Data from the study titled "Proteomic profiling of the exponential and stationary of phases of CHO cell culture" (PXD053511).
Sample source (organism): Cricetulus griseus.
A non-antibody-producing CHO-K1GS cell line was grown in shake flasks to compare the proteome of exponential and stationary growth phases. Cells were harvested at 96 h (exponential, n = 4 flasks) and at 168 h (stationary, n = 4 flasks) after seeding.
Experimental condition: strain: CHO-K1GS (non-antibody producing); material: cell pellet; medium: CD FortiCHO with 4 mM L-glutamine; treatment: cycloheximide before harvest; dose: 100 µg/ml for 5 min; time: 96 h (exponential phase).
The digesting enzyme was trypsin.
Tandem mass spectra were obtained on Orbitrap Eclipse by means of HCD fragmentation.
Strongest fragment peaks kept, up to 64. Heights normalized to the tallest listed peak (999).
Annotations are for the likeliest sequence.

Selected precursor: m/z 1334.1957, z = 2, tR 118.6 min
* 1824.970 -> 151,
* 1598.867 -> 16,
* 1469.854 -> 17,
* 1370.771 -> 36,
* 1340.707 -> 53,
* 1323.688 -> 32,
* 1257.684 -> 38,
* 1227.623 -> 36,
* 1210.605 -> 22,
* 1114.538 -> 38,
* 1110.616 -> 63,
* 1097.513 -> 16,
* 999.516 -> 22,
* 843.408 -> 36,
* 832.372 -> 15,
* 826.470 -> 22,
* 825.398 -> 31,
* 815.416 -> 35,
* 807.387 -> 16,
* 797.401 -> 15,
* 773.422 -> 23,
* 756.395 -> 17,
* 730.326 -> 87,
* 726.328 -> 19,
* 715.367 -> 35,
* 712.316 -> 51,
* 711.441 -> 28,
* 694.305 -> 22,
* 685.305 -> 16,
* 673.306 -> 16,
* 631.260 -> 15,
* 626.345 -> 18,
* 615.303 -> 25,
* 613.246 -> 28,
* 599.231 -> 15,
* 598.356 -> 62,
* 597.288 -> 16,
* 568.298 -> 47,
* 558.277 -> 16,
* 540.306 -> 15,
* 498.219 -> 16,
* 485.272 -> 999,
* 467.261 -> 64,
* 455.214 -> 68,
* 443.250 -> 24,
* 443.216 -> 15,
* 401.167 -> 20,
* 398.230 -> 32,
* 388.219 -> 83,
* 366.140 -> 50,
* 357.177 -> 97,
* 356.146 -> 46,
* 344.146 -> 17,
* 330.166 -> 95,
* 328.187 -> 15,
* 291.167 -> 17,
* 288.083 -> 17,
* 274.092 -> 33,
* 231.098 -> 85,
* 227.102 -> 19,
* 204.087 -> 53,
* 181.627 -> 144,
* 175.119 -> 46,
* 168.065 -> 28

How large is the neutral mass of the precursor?
By the relation M = (m/z − 1.00728) × 2, M is 2666.377 Da.

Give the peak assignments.
int. PE: 227.10
b2+: 231.10
int. DDG: 288.08
y3+: 291.17
int. VLD: 328.19
b3+: 330.17
int. LDD: 344.15
int. PEE: 356.15
y4+: 388.22
int. LDDG: 401.17
int. VLDD: 443.22
b4+: 443.25
int. PEEV: 455.21
y5-H2O+: 467.26
y5+: 485.27
b5+: 558.28
int. PEEVL: 568.30
y6+: 598.36
b6+: 673.31
y7+: 711.44
b7-H2O+: 712.32
int. PEEVLF: 715.37
b7+: 730.33
a8+: 815.42
b8-H2O+: 825.40
y8+: 826.47
b8+: 843.41
y11+: 1110.62
y12+: 1257.68
y13+: 1370.77
y15+: 1598.87
y17+: 1824.97

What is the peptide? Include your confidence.
TEVLDDGLPEEVLFGNLDLLPPSGK - confident, 99%

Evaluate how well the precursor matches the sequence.
Calculation gives m/z 1334.1918, hence an error of +2.9 ppm.

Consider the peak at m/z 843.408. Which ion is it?
The ion observed at m/z 843.408 is b8+. It represents the first 8 residues (TEVLDDGL), charge 1+.